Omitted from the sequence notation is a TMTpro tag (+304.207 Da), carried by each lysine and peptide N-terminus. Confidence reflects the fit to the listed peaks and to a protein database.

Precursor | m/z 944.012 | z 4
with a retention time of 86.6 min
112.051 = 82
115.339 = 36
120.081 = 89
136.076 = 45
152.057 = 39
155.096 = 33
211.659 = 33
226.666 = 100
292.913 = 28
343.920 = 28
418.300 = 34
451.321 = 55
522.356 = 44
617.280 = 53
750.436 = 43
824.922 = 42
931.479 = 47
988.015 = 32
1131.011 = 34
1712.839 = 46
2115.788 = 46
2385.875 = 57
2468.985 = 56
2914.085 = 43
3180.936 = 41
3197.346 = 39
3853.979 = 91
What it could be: {"LKM[Oxidation]EEYDDVNLLTADFQLLFNNAK": "probable"}
Modified residues: oxidation on M3
Protein: Protein polybromo-1 (PBRM1, Q86U86)
Fragment annotation: 120.081 imm F, 451.321 y1, 931.479 b10²⁺, 136.076 imm Y, 522.356 y2, 750.436 y4, 824.922 b8²⁺, 418.300 b1, 988.015 b11²⁺

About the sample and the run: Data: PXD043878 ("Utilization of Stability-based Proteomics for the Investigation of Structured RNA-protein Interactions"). Biological source: Homo sapiens. Recorded for this sample: strain: LNCaP; material: nuclear lysate. Cleavage enzyme: trypsin. Spectra from Orbitrap Exploris 480, fragmentation method HCD.